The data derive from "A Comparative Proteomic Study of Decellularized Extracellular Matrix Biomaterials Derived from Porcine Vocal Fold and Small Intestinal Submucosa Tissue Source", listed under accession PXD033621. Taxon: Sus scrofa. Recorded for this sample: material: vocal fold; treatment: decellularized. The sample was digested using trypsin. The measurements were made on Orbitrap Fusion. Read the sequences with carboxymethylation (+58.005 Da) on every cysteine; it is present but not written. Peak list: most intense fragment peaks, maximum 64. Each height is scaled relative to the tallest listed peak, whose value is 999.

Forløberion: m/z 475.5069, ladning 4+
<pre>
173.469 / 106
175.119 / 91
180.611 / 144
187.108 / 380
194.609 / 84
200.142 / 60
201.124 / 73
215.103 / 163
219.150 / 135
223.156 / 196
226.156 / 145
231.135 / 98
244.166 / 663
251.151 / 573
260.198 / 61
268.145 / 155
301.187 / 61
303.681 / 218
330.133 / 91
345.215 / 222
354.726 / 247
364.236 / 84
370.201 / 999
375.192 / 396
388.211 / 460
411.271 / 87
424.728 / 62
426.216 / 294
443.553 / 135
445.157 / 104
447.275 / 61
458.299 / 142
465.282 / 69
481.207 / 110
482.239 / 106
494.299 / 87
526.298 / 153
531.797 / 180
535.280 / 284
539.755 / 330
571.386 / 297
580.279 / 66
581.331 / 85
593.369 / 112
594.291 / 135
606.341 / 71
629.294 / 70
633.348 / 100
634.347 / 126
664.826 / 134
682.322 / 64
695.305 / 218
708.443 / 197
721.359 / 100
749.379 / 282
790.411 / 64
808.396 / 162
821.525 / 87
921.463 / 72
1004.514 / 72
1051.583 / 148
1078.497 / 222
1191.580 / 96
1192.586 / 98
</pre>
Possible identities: {"HLHFVDVDDLHIITPK": 0.99}
Theoretical neutral mass: 1898.0050 Da
Error: -3.4 ppm
Explained intensity: 74%
Fragment annotation:
mz,ion
370.201,b3-H2O
244.166,y2
251.151,b2
388.211,b3
375.192,b6++
187.108,internal-VD-CO
539.755,b9++
571.386,y5
535.280,b4
749.379,b6
354.726,y6++
345.215,y3
1078.497,b9
708.443,y6
223.156,a2
215.103,internal-VD
268.145,b4++
526.298,y9++
1051.583,y9
226.156,y2-H2O
458.299,y4
443.553,b11+++
664.826,b11++
634.347,b5
481.207,internal-DDLH
482.239,b8++
445.157,internal-DVDD
633.348,y11++
721.359,b12++
1192.586,b10 isotope
1191.580,b10
330.133,internal-DVD
821.525,y7
411.271,y7++
194.609,b3++
364.236,internal-LHI
465.282,internal-HIIT
424.728,b7++